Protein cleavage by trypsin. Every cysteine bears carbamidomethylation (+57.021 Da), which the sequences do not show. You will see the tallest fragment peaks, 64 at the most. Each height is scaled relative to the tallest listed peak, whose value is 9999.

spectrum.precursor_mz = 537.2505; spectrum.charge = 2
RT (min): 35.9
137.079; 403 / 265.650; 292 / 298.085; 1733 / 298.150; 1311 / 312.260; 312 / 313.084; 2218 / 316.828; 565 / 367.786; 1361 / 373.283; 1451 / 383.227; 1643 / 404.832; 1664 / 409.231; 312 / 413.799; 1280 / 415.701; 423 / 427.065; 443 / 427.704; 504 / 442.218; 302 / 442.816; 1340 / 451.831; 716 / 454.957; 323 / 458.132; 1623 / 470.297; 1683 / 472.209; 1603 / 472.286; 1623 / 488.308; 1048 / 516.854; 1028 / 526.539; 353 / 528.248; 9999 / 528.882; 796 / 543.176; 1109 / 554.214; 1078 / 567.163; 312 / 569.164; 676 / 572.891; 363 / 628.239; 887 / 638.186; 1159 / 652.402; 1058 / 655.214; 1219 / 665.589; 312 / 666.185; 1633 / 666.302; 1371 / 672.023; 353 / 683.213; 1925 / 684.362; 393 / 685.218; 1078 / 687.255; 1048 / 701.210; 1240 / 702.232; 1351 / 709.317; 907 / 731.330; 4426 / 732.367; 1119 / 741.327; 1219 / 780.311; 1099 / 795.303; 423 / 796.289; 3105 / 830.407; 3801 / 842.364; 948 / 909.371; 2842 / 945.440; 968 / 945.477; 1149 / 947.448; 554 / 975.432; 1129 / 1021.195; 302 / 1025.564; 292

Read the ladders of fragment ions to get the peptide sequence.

From precursor m/z 537.2505 and charge 2+, the neutral mass comes to 1072.486 Da.

y series, C-terminal residue first, counted from water plus a proton (19.018):
y? 373.283: +354.265 = a gap (residues unknown)
y? 488.308: +115.025 = D
y? 731.330: +243.022 = Y(+79.97)
y? 830.407: +99.077 = V
y? 945.440: +115.033 = D
Gap from the last y ion to MH+: 128.05 = Q

Reading, N- to C-terminus: QDVY[Phospho]D<gap 354.265> (unresolved stretches are given as masses).

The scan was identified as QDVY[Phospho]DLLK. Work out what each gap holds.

- LLK: calculated 354.263, observed 354.265
Its calculated mass is 1072.484 Da, and the precursor gives 1072.486.

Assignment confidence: 0.99
Assigned peaks: 373.28 [y3+]; 415.70 [y6++]; 458.13 [internal DVY[Phospho]]; 470.30 [y4-H2O+]; 488.31 [y4+]; 528.25 [prec-H2O++]; 569.16 [b4-NH3+]; 683.21 [b5-H2O+]; 701.21 [b5+]; 731.33 [y5+]; 796.29 [b6-H2O+]; 830.41 [y6+]; 909.37 [b7-H2O+]; 945.44 [y7+]